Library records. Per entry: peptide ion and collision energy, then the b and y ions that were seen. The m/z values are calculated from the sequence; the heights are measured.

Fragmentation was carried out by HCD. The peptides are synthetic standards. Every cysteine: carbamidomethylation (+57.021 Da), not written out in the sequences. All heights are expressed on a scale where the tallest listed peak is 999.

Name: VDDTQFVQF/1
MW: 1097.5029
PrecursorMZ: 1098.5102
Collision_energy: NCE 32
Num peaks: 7
215.1026 160 b2
294.1448 250 y2
330.1296 410 b3
431.1772 529 b4
559.2358 629 b5
706.3043 999 b6
805.3727 120 b7

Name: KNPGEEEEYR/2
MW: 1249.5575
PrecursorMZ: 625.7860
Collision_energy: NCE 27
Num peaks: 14
175.1190 20 y1
243.1452 270 b2
338.1823 140 y2
467.2249 30 y3
504.7171 320 y8 2+
526.2620 10 b5
561.7385 230 y9 2+
596.2675 40 y4
725.3101 60 y5
854.3527 20 y6
911.3741 60 y7
913.3898 60 b8
1008.4269 999 y8
1122.4698 200 y9

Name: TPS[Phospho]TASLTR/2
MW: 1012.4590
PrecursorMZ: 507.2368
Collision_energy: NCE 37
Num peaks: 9
175.1190 579 y1
199.1077 569 b2
276.1666 170 y2
389.2507 230 y3
456.7130 420 y8 2+
476.2827 999 y4
547.3198 949 y5
648.3675 949 y6
815.3658 140 y7

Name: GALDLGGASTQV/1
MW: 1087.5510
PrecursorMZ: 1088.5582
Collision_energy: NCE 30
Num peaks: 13
129.0659 100 b2
242.1499 180 b3
347.1925 100 y3
357.1768 999 b4
470.2609 380 b5
527.2824 260 b6
562.2831 50 y6
584.3038 380 b7
619.3046 170 y7
655.3409 699 b8
732.3887 90 y8
742.3730 380 b9
847.4156 50 y9

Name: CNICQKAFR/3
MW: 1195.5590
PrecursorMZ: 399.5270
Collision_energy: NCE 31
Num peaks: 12
175.1190 669 y1
261.1634 70 y4 2+
275.0808 190 b2
322.1874 430 y2
388.1649 330 b3
393.2245 999 y3
405.2080 999 y6 2+
461.7500 390 y7 2+
518.7715 170 y8 2+
521.3195 589 y4
649.3780 410 y5
809.4087 490 y6

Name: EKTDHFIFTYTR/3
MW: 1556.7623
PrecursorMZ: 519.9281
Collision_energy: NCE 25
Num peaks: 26
175.1190 30 y1
258.1448 10 b2
270.6425 30 y4 2+
276.1666 40 y2
306.1428 40 b5 2+
344.1767 60 y5 2+
379.6770 120 b6 2+
400.7187 10 y6 2+
436.2191 100 b7 2+
439.2299 200 y3
474.2529 20 y7 2+
509.7533 40 b8 2+
540.2776 490 y4
542.7823 80 y8 2+
560.2771 20 b9 2+
600.2958 30 y9 2+
611.2784 150 b5
641.8088 50 b10 2+
650.8196 350 y10 2+
687.3461 999 y5
714.8671 40 y11 2+
758.3468 80 b6
800.4301 300 y6
871.4308 30 b7
947.4985 60 y7
1018.4993 10 b8

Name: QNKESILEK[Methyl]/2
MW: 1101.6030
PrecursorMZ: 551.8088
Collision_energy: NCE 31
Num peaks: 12
161.1284 519 y1
243.1088 100 b2
290.1711 260 y2
403.2551 370 y3
430.7580 300 y7 2+
487.7795 190 y8 2+
516.3392 150 y4
603.3712 939 y5
732.4138 999 y6
860.5088 629 y7
942.4891 20 b8
974.5517 90 y8

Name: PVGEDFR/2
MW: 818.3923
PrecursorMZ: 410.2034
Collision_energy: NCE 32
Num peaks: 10
175.1190 180 y1
197.1284 150 b2
254.1499 30 b3
322.1874 999 y2
383.1925 10 b4
437.2143 70 y3
498.2195 20 b5
566.2569 20 y4
623.2784 719 y5
722.3468 430 y6

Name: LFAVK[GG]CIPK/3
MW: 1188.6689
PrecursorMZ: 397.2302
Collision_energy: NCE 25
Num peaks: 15
147.1128 200 y1
244.1656 999 y2
261.1598 410 b2
332.1969 160 b3
357.2496 100 y3
380.2127 120 y5 2+
429.7469 290 y6 2+
431.2653 70 b4
465.2655 490 y7 2+
517.2803 260 y4
538.7997 370 y8 2+
759.4182 410 y5
833.4338 110 b6
858.4866 130 y6
929.5237 40 y7

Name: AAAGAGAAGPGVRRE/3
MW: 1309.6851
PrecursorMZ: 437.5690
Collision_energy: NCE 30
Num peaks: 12
143.0815 260 b2
214.1186 40 b3
271.1401 50 b4
357.2063 10 y6 2+
385.7170 40 y7 2+
421.2356 100 y8 2+
456.7541 80 y9 2+
485.2649 549 y10 2+
520.7834 280 y11 2+
549.2941 849 y12 2+
584.8127 999 y13 2+
620.3312 110 y14 2+